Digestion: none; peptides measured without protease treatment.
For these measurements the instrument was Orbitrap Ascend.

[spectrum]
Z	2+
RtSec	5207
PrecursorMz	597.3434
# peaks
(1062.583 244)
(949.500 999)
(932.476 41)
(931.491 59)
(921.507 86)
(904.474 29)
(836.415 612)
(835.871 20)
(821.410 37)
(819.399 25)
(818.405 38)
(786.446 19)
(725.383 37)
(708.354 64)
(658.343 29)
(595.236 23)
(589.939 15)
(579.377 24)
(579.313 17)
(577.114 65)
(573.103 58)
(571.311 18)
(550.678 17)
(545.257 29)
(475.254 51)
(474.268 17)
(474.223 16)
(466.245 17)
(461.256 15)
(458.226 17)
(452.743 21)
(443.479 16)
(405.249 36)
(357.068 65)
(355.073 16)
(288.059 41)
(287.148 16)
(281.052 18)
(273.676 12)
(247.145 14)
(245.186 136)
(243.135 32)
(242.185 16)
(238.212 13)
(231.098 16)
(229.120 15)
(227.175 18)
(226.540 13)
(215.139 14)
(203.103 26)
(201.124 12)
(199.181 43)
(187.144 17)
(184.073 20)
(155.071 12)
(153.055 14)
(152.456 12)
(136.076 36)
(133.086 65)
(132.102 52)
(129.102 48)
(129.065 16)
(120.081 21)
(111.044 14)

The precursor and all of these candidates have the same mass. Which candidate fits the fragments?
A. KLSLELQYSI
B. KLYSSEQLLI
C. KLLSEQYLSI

B fits best. Compare the matched b and y ions: 3 for A, 10 for B and 3 for C.

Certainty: very strong
Peak labels: 132.102 -> y1, 136.076 -> Imm-Y, 227.175 -> y2-H2O, 242.185 -> b2, 245.186 -> y2, 405.249 -> b3, 458.226 -> internal-SEQL, 466.245 -> b8-H2O(2+), 474.268 -> b4-H2O, 475.254 -> b8(2+), 579.313 -> b5, 708.354 -> b6, 818.405 -> b7-H2O, 836.415 -> b7, 921.507 -> a8, 931.491 -> b8-H2O, 932.476 -> b8-NH3, 949.500 -> b8, 1062.583 -> b9